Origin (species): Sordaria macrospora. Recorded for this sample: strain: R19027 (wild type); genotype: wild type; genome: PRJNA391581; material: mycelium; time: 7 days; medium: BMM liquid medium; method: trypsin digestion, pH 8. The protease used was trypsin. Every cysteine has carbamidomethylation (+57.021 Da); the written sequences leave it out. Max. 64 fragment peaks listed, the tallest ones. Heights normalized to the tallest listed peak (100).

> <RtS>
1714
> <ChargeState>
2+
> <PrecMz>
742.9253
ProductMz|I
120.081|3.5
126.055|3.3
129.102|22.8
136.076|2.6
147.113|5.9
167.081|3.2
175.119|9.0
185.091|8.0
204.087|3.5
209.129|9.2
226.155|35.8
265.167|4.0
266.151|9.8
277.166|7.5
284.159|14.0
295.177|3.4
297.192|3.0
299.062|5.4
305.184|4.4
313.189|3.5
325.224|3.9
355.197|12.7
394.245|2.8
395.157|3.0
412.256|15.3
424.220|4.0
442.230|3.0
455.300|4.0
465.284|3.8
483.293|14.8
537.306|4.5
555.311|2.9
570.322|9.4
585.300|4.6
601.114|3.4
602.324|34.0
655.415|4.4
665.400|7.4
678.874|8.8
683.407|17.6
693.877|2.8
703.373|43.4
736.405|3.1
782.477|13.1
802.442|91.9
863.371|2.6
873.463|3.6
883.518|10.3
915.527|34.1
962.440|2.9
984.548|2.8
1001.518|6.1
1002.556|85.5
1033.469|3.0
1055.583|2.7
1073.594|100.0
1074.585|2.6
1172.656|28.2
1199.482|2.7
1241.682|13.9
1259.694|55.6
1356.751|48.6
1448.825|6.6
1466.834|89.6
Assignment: KPSVASIVTPASATR (firm, 99%)
Elemental formula: C64H113N19O21 | Monoisotopic mass: 1483.8358 Da | Explained intensity: 79% | Bond coverage: 10 of 14 | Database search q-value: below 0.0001 | Protein: glycogenin glucosyltransferase (SMACR_06637, A0A8S8ZK61)
Peak assignments: 1073.594: y11 | 802.442: y8 | 1002.556: y10 | 1259.694: y13 | 1356.751: y14 | 703.373: y7 | 226.155: b2 | 915.527: y9 | 602.324: y6 | 1172.656: y12 | 683.407: b7 | 412.256: b4 | 483.293: b5 | 284.159: int. PSV | 1241.682: y13-H2O | 782.477: b8 | 355.197: int. PSVA | 883.518: b9 | 266.151: int. PSV-H2O | 570.322: b6 | 209.129: b2-NH3 | 175.119: y1 | 678.874: y14++ | 185.091: int. PS | 665.400: b7-H2O | 585.300: y6-NH3 | 537.306: y11++ | 655.415: a7 | 455.300: a5 | 465.284: b5-H2O | 313.189: b3 | 295.177: b3-H2O | 167.081: int. PS-H2O | 442.230: int. PSVAS | 555.311: int. PSVASI | 984.548: y10-H2O | 394.245: b4-H2O | 1055.583: y11-H2O